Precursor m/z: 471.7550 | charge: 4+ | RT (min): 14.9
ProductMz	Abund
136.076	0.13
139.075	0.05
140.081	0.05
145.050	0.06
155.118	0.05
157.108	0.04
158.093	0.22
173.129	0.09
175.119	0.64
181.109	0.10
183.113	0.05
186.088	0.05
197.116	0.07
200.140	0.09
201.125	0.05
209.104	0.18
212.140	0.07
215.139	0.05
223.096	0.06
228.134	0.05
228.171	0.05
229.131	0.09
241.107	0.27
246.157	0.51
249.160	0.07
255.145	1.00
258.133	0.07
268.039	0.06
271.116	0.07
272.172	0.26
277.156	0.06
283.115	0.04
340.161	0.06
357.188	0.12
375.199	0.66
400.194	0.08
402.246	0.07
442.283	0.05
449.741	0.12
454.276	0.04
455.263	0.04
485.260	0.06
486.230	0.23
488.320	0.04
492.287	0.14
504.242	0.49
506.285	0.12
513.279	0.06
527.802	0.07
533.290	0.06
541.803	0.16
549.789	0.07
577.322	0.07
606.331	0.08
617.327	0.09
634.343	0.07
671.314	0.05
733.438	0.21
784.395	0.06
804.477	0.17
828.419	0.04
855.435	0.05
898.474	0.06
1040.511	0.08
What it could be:
1) VKQEREQLAANLEEAR	99%
Calculated monoisotopic mass: 1882.9861 Da | Precursor mass error: +2.5 ppm | Backbone bonds with an ion: 10 of 15 | From protein: OmpA-like domain-containing protein (NITMOv2_2507, A0A0K2GD97) | Measured neutral mass: 1882.991 Da
Peak annotations: 175.119 [y1], 246.157 [y2], 375.199 [y3], 504.242 [y4], 617.327 [y5], 228.171 [b2], 898.474 [b7], 449.741 [b7++], 506.285 [b8++], 541.803 [b9++], 577.322 [b10++], 634.343 [b11++], 157.108 [y1-H2O], 158.093 [y1-NH3], 229.131 [y2-NH3], 357.188 [y3-H2O], 486.230 [y4-H2O], 784.395 [y7-H2O], 533.290 [b9-NH3++], 186.088 [int. AN], 200.140 [int. NL-CO], 228.134 [int. NL]

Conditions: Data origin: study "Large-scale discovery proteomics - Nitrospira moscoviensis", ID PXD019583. organism=Nitrospira moscoviensis. Recorded for this sample: strain: M-1; genome: NZ_CP011801.1; material: cells; medium: NOB mineral salts medium with nitrite; setting: membrane bioreactor, steady state; extract: membrane protein fraction (DDM solubilised). Proteins were subjected to digestion with trypsin. The mass spectrometer was Q Exactive.